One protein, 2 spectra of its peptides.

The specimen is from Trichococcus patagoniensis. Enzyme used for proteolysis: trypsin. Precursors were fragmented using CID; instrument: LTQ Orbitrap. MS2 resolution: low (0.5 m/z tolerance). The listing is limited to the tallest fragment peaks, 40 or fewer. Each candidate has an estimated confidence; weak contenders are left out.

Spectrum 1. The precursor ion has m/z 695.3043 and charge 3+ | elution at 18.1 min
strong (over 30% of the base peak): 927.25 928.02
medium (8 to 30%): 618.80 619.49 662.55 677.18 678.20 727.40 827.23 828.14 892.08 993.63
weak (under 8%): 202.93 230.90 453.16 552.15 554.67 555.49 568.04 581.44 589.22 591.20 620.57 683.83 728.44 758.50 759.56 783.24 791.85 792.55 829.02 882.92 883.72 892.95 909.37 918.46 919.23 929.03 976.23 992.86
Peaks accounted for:
* 552.15 = y13 3+
* 618.80 = y15 3+
* 619.49 = y9 2+
* 662.55 = y16 3+
* 677.18 = y10 2+
* 727.40 = y11 2+
* 791.85 = y12 2+
* 827.23 = y13 2+
* 882.92 = y14-H2O 2+
* 892.08 = y14 2+
* 918.46 = y15-H2O 2+
* 927.25 = y15 2+
* 976.23 = b9
* 992.86 = y16 2+
Putative IDs:
* VMAEAETDEKC(+57.02)HDYVMR (99%)

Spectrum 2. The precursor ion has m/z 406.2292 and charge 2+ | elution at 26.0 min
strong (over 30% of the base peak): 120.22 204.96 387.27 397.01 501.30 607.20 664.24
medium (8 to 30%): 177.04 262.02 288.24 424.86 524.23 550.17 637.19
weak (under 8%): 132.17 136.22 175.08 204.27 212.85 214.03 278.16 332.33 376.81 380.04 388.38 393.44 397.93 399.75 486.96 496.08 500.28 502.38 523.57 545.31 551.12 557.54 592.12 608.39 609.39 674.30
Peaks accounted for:
* 175.08 = y1
* 177.04 = a2
* 204.96 = b2
* 262.02 = b3
* 288.24 = y2
* 387.27 = y3
* 388.38 = y3 iso1
* 397.01 = parent-H2O 2+
* 424.86 = b4
* 496.08 = a5
* 524.23 = b5
* 550.17 = y4
* 551.12 = y4 iso1
* 607.20 = y5
* 608.39 = y5 iso1
* 637.19 = b6
* 664.24 = y6
Putative IDs:
* FGGYVLR (99%)

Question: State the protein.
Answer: Phosphoglucosamine mutase (glmM, A0A2T5INY0).

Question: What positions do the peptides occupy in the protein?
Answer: FGGYVLR (29-35), VMAEAETDEKCHDYVMR (423-439).

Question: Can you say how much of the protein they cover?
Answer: They account for 24 of the protein's 450 residues (5%).